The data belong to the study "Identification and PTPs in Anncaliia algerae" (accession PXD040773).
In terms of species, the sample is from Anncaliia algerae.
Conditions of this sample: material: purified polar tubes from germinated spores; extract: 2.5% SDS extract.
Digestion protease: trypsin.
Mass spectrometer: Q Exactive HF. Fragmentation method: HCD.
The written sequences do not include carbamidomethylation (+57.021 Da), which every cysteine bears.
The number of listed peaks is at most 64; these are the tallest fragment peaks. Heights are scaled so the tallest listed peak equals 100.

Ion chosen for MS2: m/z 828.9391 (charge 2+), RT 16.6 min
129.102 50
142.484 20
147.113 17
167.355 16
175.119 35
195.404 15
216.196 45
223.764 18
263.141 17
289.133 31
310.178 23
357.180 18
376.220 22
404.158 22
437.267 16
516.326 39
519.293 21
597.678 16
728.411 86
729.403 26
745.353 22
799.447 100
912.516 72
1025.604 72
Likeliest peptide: CKDEVLLAPDVNKR (confidence 98%)
Formula: C70H121N21O23S
Monoisotopic mass: 1655.8665 Da
Mass error: -1.7 ppm
Intensity explained: 58%
Bond coverage: 8 of 13
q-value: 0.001
Protein: Ribosomal protein L31e (H312_03383, A0A059EWE0)
Residues: 48-61
Protein's organism: Anncaliia algerae
Neutral mass: 1655.864 Da
Fragment matches: {"y1": 175.119, "y4": 516.326, "y6": 728.411, "y7": 799.447, "y8": 912.516, "y9": 1025.604, "b2": 289.133, "b3": 404.158, "b6": 745.353}